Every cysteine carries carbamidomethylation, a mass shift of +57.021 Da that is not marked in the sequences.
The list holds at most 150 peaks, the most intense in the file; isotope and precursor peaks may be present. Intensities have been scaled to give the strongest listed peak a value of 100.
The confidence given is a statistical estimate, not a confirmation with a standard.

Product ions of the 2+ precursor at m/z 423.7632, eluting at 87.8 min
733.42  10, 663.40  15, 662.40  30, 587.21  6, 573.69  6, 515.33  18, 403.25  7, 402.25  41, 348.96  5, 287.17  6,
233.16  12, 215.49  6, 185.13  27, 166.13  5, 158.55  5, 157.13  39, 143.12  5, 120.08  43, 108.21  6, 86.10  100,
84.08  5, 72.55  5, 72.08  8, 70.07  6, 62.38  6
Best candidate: IAFLGGIR
Certainty: very high, 99%
PTMs: none | Molecular formula: C40H67N11O9 | Monoisotopic mass: 845.5123 Da | Precursor error: -0.6 ppm | Protein: Transcriptional regulator (BATR1942_01505, A0ABM5LTS6) | Location: 187-194 | Species: Bacillus atrophaeus | Neutral mass: 845.512 Da | Residues whose order the peaks leave open: I1-A2, G5-R8
Annotated peaks: 86.10 [immonium L/I]; 120.08 [immonium F]; 157.13 [a2]; 185.13 [b2]; 402.25 [y4]; 403.25 [y4 iso1]; 515.33 [y5]; 662.40 [y6]; 663.40 [y6 iso1]

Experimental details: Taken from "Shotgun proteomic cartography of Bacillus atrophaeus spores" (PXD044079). The sample under study is from Bacillus atrophaeus ATCC 9372. Sample details: strain: ATCC 9372; material: spores; extract: SDS-PAGE single band, trypsin digest. The sample was digested using trypsin. The instrument used was Q Exactive HF.